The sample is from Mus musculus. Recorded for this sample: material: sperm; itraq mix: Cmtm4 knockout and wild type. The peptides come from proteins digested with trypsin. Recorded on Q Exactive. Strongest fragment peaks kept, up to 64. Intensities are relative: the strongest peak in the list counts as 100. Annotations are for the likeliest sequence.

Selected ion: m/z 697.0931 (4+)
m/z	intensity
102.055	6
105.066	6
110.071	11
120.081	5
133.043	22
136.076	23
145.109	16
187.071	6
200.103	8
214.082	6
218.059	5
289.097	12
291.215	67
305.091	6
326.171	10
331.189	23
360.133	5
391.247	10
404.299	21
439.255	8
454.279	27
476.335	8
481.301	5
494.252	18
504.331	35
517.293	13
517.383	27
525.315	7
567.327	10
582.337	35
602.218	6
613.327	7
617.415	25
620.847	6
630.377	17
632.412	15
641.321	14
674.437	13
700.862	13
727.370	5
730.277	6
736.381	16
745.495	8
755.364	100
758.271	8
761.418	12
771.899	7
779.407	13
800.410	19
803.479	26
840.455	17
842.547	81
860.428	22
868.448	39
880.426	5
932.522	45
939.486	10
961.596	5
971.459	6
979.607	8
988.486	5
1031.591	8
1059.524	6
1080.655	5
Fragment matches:
755.364  b5
842.547  y6
291.215  y1
868.448  b6
517.383  y3
136.076  imm. Y
331.189  b1
133.043  imm. C(cam)
404.299  y2
800.410  y13²⁺
494.252  b2
840.455  a6
145.109  whole tag
736.381  y11²⁺
632.412  y4
641.321  b3
700.862  y10²⁺
289.097  int. C(cam)GA
110.071  imm. H
326.171  int. PLD
939.486  b7
979.607  y7
745.495  y5
200.103  int. GAA
439.255  int. PLDL
613.327  a3
771.899  y12²⁺
620.847  y9²⁺
305.091  int. SC(cam)G
1080.655  y8
218.059  int. C(cam)G
120.081  imm. F
961.596  y7-H2O
727.370  y11-H2O²⁺
360.133  int. C(cam)GAA
481.301  y7-H2O²⁺
880.426  y14²⁺
Peptide matches:
- (itraq4)-WYFGGLASC(cam)GAAC(cam)C(cam)THPLDLLK(itraq4), probability 99%
Elemental formula: C119[13C]6H189N31[15N]2O33S3 | Theoretical neutral mass: 2784.3430 Da | Precursor mass error: +0.1 ppm | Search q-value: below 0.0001 | Protein match: Mitochondrial dicarboxylate carrier (Slc25a10, Q9QZD8) | Position in protein: 9-30 | Neutral mass: 2784.343 Da | Residues the ladder does not order: none